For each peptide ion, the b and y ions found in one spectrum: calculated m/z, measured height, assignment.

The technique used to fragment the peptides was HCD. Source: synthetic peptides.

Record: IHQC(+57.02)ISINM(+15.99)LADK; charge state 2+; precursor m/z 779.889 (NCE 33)
147.113 133 y1+
251.150 999 b2+
262.140 111 y2+
333.177 143 y3+
379.209 383 b3+
446.261 72 y4+
593.296 39 y5+
707.339 83 y6+
820.423 40 y7+
907.455 171 y8+
1020.539 93 y9+

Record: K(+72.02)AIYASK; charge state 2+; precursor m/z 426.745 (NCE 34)
147.113 583 y1+
234.145 999 y2+
272.160 674 b2+
305.182 835 y3+
310.176 89 b5++
385.245 633 b3+
468.245 503 y4+
581.329 516 y5+

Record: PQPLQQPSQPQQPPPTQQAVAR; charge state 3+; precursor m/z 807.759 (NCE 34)
175.119 89 y1+
226.119 398 b2+
246.156 29 y2+
416.262 26 y4+
435.743 56 y8++
436.255 76 b4+
484.270 418 y9++
532.796 345 y10++
544.320 32 y5+
564.314 93 b5+
692.373 186 b6+
773.426 31 y7+
870.479 167 y8+
876.457 36 b8+
967.532 308 y9+
1004.516 173 b9+
1064.585 999 y10+
1192.643 92 y11+
1357.686 28 b12+
1417.755 64 y13+

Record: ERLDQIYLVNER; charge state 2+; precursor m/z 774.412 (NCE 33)
175.119 999 y1+
286.151 247 b2+
378.206 51 b6++
399.235 50 b3+
418.204 108 y3+
459.738 72 b7++
514.262 642 b4+
517.273 67 y4+
630.357 147 y5+
642.321 78 b5+
709.891 447 y11++
755.405 106 b6+
793.420 349 y6+
906.504 175 y7+
918.468 107 b7+
1031.552 203 b8+
1034.563 708 y8+
1130.620 128 b9+
1149.590 147 y9+
1244.663 143 b10+
1262.674 228 y10+
1373.706 134 b11+